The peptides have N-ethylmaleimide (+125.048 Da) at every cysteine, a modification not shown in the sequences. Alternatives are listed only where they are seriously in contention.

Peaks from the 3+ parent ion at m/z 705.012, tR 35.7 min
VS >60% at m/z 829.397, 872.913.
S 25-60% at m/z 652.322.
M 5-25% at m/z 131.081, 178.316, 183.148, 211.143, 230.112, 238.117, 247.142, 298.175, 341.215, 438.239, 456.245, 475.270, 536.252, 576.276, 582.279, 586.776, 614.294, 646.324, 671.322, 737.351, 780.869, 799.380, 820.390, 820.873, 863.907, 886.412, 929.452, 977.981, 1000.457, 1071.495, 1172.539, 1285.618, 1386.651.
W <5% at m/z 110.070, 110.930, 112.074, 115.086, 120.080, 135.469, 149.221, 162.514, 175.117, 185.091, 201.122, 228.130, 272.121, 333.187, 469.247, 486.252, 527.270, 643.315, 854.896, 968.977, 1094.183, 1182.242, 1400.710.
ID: GTPLSPSSTLTANSQGSGHSAR
Probability correct: 0.99
Close rivals: none found
Modifications: none; Elemental formula: C85H141N29O34; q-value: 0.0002; Precursor neutral mass: 2112.014 Da
Identified fragments: 110.070 [Imm-H] | 131.081 [a2] | 175.117 [y1] | 183.148 [internal PL-28] | 185.091 [internal SP] | 201.122 [internal LS] | 211.143 [internal PL] | 228.130 [a3] | 238.117 [b3-18] | 298.175 [internal PLS] | 333.187 [y3] | 438.239 [b5-18] | 456.245 [b5] | 486.252 [internal PSSTL] | 527.270 [y5] | 536.252 [y11^2+] | 586.776 [y12^2+] | 614.294 [y6] | 643.315 [y13^2+] | 652.322 [y20^3+] | 671.322 [y7] | 737.351 [y15^2+] | 780.869 [y16^2+] | 799.380 [y8] | 820.390 [y17-18^2+] | 820.873 [y17-17^2+] | 829.397 [y17^2+] | 863.907 [y18-18^2+] | 872.913 [y18^2+] | 886.412 [y9] | 929.452 [y19^2+] | 968.977 [y20-18^2+] | 977.981 [y20^2+] | 1000.457 [y10] | 1071.495 [y11] | 1172.539 [y12] | 1285.618 [y13] | 1386.651 [y14]

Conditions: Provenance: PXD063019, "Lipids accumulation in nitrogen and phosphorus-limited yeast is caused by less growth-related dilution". Species listed for the study: Yarrowia lipolytica and Rhodotorula toruloides. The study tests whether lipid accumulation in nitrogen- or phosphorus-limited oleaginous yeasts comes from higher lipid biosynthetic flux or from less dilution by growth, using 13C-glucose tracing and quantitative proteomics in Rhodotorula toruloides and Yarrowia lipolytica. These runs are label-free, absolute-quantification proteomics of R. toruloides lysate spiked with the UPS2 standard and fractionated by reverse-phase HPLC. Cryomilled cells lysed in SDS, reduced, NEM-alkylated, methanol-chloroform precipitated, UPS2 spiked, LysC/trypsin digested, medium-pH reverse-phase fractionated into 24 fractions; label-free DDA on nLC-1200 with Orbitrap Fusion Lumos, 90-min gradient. The sample: strain: IFO0880; material: cells; method: label-free data-dependent acquisition, Orbitrap Fusion Lumos. The digest was prepared with trypsin. The method of fragmentation was HCD.